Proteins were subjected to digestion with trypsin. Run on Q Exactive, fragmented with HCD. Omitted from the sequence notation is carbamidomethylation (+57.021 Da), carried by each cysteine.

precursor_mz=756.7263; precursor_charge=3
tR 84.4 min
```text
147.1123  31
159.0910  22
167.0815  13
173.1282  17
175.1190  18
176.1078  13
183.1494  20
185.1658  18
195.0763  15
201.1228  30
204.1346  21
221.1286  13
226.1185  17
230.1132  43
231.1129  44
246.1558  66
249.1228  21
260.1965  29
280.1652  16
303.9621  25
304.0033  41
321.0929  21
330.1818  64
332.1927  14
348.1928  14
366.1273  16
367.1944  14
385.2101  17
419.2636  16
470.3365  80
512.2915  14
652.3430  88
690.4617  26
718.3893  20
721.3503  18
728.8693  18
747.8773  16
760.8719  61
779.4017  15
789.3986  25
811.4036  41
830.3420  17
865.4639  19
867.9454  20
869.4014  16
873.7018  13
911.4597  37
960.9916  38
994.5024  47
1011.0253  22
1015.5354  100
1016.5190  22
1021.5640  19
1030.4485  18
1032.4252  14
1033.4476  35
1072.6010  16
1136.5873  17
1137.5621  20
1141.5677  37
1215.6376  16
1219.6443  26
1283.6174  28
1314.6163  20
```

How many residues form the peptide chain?
A total of 21 residues.

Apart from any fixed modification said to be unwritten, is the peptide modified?
Yes, list oxidation on M14.

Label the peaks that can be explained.
y1	175.1190
a2	221.1286
b2-H2O	231.1129
y2	246.1558
b2	249.1228
b3-H2O	330.1818
b3	348.1928
int. PSSL	385.2101
y6	652.3430
y14^2	760.8719
y15-CH4SO^2	779.4017
y7	789.3986
y15^2	811.4036
y16^2	867.9454
y17^2	911.4597
y18^2	960.9916
b12	1219.6443

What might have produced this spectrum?
FTVVSITPSSLSLM(ox)HPPPDAR (99%)
Another precursor seems to contribute: ADGQFEFCLLQGK (2+, m/z 756.86): y1 147.1123, y2 204.1346, y3 332.1927, y6 718.3893, y7 865.4639, y8 994.5024, y9 1141.5677